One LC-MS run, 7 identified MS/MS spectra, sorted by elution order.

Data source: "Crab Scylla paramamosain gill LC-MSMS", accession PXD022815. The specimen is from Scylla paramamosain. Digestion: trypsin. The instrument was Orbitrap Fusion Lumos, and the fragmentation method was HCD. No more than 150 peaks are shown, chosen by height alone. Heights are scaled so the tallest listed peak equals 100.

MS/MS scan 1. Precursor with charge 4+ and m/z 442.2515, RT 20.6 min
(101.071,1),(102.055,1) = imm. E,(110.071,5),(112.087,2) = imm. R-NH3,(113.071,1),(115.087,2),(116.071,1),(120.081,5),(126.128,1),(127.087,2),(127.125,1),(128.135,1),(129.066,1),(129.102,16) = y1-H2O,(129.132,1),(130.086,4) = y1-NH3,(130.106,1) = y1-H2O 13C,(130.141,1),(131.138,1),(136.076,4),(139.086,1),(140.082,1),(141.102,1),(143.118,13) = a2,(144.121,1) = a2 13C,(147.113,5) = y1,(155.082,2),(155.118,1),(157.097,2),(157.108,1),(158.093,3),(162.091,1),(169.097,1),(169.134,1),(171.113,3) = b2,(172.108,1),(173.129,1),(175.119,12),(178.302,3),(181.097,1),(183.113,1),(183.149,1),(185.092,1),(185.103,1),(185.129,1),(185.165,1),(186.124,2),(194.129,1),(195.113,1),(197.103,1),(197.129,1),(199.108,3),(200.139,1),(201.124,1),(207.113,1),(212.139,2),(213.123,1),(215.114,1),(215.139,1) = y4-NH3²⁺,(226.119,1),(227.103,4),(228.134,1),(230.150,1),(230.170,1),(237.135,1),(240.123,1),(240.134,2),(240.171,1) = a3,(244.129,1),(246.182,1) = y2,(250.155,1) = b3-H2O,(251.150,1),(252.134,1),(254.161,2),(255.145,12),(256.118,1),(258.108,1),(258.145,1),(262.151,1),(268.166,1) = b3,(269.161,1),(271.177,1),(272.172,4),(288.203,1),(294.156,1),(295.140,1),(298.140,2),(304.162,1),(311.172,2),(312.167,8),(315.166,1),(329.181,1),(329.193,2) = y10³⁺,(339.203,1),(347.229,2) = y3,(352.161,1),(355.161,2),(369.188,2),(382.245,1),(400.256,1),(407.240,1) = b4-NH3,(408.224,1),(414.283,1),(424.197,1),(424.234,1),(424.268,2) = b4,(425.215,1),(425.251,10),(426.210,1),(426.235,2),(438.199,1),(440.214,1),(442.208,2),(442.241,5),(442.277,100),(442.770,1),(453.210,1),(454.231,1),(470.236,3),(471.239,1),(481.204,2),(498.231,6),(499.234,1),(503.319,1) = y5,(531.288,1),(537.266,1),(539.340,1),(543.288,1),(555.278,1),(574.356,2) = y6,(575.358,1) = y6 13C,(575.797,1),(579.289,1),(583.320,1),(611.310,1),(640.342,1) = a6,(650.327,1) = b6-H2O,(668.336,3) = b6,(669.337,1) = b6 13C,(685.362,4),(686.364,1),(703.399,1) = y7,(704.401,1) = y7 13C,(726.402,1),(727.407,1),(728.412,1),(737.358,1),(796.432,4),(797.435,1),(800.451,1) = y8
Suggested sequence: AVPRDEIGKPEAGVTVK [99%]
Molecular formula: C77H132N22O25
Bond coverage: 12 of 16
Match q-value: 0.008
Residues whose order the peaks leave open: A1-V2, D5-E6, G8-K9, G13-V14

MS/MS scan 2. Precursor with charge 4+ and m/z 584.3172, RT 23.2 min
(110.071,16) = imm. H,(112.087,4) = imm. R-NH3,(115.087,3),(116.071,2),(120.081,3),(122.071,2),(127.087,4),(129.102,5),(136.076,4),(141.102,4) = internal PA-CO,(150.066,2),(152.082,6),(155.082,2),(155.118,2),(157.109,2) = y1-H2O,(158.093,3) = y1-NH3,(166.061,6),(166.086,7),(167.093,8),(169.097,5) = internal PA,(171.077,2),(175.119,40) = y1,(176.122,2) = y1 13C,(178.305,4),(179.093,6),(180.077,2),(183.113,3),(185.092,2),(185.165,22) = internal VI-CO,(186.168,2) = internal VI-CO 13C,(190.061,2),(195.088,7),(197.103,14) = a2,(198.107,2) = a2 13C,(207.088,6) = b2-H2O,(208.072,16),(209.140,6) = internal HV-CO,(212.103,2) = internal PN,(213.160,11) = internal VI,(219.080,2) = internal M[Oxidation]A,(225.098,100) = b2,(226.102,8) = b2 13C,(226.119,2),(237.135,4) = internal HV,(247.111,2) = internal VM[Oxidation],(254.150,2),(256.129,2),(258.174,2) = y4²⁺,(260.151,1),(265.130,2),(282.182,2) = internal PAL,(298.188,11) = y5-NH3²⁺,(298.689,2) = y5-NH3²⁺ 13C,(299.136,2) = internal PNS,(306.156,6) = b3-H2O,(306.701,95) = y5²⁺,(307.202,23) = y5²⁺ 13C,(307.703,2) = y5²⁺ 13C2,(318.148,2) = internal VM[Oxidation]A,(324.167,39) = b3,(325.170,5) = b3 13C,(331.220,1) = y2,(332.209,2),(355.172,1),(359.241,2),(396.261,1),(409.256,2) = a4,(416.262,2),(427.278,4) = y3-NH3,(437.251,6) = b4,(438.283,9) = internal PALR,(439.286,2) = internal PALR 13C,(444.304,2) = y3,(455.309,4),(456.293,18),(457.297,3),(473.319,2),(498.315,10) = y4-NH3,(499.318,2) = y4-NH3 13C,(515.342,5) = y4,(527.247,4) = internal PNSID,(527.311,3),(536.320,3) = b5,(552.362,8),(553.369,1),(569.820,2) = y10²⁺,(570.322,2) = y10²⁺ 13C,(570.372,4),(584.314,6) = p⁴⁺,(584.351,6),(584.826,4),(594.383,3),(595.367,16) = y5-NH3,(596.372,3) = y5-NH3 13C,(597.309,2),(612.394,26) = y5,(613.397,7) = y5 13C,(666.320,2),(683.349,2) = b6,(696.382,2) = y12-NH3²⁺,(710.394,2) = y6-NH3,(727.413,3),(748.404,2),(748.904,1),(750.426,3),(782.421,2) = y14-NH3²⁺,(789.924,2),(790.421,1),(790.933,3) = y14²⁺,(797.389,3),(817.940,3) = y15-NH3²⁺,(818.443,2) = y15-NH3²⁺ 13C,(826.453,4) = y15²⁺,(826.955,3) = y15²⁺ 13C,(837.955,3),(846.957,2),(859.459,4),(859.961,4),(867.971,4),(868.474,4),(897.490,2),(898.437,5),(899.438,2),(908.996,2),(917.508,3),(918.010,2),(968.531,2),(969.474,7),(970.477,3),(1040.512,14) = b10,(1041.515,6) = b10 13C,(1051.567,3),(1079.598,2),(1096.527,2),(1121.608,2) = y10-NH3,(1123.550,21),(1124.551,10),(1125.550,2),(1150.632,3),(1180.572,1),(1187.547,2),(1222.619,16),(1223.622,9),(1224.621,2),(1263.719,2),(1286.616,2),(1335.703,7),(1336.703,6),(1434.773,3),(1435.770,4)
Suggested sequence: SHVIVM[Oxidation]AATNRPNSIDPALRR [99%]
Molecular formula: C98H168N34O30S
Bond coverage: 13 of 20
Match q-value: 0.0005
Residues whose order the peaks leave open: S1-H2, A8-N10, P12-D16

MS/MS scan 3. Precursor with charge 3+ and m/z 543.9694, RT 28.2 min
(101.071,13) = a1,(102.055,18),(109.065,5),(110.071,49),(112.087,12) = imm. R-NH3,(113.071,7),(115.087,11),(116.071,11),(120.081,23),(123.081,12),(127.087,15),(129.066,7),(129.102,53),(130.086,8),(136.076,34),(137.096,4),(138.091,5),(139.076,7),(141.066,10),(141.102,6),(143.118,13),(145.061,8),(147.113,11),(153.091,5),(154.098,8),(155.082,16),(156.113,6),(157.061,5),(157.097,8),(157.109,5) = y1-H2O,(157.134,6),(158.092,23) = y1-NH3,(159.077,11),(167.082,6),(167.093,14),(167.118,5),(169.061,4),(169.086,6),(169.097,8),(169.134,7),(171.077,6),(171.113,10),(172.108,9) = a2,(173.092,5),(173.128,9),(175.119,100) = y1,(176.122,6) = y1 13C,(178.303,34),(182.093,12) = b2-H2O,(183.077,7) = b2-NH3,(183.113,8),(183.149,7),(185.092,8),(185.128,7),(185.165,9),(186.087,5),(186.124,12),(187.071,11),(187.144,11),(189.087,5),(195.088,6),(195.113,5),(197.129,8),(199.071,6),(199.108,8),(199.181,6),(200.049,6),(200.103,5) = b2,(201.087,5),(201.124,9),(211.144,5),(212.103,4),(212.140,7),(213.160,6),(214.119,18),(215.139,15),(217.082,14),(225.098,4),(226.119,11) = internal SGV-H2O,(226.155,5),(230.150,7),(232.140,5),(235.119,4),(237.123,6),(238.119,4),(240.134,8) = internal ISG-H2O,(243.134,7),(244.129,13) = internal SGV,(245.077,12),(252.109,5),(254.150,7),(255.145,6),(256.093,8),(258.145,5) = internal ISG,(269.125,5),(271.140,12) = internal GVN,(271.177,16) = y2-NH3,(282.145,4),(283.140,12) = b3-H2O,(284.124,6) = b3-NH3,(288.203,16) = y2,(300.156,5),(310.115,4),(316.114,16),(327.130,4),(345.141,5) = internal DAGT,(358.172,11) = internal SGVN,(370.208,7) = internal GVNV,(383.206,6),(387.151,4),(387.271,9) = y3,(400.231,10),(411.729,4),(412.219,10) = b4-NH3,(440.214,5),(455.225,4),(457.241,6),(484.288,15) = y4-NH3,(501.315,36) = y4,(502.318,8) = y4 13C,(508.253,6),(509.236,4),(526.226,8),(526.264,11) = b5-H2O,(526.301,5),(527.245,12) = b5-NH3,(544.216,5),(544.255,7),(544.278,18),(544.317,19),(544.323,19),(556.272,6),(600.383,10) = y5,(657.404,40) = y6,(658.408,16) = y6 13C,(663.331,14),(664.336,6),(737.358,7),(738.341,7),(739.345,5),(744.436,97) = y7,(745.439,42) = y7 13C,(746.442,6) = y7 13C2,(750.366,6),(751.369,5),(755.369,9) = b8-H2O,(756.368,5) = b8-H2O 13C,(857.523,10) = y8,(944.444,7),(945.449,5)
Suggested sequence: QATKDAGTISGVNVLR [99%]
Molecular formula: C68H120N22O24
Bond coverage: 9 of 15
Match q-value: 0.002
Residues whose order the peaks leave open: Q1-A2, T3-T8

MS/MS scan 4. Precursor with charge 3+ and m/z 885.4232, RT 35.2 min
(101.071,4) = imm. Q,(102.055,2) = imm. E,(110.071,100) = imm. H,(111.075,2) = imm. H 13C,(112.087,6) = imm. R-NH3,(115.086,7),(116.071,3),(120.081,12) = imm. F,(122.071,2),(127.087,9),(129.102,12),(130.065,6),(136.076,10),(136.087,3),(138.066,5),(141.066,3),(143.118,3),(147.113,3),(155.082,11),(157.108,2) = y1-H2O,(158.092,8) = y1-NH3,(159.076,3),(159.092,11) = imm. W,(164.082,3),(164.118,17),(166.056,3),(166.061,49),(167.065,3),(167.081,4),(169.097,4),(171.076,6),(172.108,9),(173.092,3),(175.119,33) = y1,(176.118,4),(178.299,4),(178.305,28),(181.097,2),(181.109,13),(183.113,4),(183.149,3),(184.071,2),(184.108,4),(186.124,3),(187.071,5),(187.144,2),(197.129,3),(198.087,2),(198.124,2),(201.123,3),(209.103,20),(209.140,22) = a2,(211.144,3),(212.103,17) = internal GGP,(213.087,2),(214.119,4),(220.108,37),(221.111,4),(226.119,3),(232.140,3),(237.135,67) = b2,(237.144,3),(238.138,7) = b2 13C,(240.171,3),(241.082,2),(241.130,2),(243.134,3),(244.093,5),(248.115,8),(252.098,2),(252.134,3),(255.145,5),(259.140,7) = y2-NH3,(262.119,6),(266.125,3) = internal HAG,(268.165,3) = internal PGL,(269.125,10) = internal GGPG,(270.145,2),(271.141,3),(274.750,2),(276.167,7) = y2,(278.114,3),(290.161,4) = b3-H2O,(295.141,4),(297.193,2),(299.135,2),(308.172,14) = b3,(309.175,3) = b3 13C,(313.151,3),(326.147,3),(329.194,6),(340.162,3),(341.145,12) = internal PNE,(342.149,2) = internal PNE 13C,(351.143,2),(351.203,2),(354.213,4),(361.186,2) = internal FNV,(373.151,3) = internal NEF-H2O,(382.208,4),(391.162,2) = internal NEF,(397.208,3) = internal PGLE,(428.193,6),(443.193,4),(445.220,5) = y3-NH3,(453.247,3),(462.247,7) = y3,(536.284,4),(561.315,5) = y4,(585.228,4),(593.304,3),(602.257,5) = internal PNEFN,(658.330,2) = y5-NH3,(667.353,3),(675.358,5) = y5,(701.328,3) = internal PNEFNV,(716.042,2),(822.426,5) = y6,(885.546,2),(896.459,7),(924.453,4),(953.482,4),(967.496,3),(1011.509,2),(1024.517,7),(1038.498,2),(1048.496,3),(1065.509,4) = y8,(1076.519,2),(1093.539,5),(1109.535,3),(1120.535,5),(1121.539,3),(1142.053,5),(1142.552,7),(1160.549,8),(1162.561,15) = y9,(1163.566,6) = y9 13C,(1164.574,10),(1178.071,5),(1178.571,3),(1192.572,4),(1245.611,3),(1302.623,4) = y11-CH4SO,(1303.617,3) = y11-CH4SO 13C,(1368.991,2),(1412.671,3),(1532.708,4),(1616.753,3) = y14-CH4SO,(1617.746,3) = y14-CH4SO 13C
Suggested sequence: VHAGGPGLERGEQGM[Oxidation]PNEFNVWTR [90%]
Molecular formula: C114H172N36O36S
Bond coverage: 10 of 23
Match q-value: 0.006
Residues whose order the peaks leave open: V1-H2, G4-M15, N17-E18

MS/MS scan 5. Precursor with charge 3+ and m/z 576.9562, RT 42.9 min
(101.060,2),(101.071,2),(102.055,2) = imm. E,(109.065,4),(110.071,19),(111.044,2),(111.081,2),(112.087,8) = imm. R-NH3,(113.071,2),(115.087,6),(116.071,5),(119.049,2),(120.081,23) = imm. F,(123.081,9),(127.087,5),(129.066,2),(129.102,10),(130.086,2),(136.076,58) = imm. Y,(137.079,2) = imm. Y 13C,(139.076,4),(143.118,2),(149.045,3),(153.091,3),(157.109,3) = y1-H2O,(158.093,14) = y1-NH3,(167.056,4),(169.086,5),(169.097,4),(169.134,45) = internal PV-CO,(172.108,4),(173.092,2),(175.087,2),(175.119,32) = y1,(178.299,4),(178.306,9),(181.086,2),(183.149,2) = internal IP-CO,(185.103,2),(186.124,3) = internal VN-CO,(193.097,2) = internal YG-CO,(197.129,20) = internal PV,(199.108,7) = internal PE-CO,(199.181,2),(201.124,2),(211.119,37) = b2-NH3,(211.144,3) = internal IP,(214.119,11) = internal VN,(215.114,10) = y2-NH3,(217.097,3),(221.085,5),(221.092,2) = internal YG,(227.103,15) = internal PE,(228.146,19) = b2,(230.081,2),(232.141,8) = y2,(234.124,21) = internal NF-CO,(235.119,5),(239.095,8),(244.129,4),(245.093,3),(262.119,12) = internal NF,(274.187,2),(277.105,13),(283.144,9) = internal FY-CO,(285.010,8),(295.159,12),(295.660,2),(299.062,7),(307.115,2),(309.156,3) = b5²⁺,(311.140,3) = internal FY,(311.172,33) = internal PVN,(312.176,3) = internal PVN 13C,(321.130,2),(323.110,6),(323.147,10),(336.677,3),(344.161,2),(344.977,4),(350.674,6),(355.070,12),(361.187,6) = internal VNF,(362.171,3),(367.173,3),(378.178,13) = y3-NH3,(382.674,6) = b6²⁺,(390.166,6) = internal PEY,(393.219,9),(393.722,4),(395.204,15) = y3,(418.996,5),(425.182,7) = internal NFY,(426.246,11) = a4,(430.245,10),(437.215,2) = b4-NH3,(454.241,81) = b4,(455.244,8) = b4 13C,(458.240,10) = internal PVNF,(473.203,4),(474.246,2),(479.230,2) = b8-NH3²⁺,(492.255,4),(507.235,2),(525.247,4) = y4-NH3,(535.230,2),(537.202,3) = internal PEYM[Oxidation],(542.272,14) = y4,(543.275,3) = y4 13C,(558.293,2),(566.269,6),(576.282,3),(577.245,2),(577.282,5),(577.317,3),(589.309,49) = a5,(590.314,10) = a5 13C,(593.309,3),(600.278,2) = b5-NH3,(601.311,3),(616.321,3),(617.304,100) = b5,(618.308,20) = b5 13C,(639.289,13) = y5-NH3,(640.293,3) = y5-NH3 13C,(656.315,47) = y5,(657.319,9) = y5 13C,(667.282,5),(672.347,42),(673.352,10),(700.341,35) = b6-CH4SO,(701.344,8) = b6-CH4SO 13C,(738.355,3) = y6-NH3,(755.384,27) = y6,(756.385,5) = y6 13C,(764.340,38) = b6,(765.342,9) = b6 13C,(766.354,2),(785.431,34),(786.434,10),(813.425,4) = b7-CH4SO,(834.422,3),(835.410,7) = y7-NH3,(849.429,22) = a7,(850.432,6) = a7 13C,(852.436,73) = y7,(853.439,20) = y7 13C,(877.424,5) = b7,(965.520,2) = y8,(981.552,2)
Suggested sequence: ARPEYM[Oxidation]IPVNFYGR [99%]
Molecular formula: C79H117N21O21S
Bond coverage: 11 of 13
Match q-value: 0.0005
Residues whose order the peaks leave open: A1-R2, P3-E4

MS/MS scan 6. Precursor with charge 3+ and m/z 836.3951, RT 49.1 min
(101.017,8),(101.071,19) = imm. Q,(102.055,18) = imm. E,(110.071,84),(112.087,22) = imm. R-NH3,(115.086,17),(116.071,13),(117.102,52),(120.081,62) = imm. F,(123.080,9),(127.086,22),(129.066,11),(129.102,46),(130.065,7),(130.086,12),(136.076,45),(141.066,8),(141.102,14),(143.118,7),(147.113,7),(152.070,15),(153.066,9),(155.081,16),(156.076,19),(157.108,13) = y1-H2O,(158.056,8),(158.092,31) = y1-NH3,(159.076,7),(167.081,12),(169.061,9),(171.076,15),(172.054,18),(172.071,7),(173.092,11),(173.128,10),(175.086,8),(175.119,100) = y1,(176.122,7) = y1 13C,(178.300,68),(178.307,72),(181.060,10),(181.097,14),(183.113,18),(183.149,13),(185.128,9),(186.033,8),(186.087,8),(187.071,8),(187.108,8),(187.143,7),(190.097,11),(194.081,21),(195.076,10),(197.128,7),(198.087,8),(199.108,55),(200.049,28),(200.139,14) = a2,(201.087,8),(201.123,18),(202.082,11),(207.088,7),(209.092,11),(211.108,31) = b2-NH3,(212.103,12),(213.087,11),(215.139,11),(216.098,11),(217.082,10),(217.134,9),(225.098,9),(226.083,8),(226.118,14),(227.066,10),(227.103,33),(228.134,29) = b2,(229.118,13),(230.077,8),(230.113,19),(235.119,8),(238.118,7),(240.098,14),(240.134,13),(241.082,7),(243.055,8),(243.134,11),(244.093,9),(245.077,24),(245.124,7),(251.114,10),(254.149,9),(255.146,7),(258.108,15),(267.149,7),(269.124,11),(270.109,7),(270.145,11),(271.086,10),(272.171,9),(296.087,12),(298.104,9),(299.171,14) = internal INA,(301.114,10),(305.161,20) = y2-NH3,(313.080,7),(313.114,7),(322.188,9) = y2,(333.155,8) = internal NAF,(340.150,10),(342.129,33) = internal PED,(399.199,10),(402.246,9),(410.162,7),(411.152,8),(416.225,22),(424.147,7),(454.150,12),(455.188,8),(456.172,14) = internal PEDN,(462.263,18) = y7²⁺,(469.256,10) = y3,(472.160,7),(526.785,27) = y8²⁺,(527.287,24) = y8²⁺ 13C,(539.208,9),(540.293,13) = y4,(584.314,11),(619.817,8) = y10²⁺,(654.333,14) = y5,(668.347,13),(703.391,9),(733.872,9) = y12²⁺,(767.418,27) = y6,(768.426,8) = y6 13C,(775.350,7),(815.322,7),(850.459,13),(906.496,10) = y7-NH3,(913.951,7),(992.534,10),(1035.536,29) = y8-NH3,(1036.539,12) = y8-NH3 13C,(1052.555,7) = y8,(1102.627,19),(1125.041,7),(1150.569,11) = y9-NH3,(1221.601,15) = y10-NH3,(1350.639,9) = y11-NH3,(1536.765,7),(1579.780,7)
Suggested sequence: VQPEDNTQEVEADERINAFFR [99%]
Molecular formula: C107H163N31O39
Bond coverage: 11 of 20
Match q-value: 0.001
Residues whose order the peaks leave open: V1-Q2, P3-E9, V10-E11, A12-D13

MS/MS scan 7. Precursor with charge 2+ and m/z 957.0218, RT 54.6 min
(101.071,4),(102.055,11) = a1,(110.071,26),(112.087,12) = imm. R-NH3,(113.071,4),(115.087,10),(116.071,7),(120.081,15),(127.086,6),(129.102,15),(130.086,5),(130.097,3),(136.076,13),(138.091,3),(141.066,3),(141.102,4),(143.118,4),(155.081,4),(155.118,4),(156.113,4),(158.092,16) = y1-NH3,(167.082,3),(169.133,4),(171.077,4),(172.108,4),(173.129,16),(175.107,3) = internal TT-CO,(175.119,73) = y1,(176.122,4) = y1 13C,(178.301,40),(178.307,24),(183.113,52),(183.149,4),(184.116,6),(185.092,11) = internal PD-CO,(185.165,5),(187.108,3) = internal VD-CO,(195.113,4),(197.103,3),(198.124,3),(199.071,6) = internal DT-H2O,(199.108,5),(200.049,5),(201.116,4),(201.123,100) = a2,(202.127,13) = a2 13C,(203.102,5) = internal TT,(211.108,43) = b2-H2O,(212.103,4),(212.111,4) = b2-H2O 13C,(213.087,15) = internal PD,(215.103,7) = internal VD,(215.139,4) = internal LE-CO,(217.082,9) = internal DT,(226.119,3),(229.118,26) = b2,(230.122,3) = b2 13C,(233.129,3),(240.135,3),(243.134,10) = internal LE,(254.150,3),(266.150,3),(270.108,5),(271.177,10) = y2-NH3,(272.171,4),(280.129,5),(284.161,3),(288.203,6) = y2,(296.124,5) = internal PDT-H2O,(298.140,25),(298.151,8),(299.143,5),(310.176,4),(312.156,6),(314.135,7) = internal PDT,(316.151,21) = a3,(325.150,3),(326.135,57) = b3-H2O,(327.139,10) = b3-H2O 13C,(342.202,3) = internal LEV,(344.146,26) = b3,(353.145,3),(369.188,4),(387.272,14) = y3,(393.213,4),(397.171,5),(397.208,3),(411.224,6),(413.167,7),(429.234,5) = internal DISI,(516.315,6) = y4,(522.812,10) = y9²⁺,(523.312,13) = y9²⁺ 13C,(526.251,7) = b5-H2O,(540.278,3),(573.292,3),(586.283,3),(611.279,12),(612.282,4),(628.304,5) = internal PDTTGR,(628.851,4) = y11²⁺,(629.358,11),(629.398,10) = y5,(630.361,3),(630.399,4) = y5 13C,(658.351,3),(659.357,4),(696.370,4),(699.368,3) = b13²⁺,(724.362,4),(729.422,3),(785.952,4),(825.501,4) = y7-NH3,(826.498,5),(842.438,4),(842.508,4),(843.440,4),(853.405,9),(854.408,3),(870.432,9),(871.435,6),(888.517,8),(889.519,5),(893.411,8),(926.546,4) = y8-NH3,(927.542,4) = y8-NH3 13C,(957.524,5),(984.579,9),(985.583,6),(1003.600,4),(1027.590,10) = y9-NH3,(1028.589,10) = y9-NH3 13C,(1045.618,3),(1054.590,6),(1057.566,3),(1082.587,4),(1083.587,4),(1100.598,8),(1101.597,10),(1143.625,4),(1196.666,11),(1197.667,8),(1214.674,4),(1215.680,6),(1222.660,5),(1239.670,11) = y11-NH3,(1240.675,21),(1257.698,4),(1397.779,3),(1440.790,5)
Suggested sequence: EVDISIPDTTGRLEVLR [99%]
Molecular formula: C82H141N23O29
Bond coverage: 9 of 16
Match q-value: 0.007
Residues whose order the peaks leave open: E1-V2, I4-I6, P7-D8, T9-R12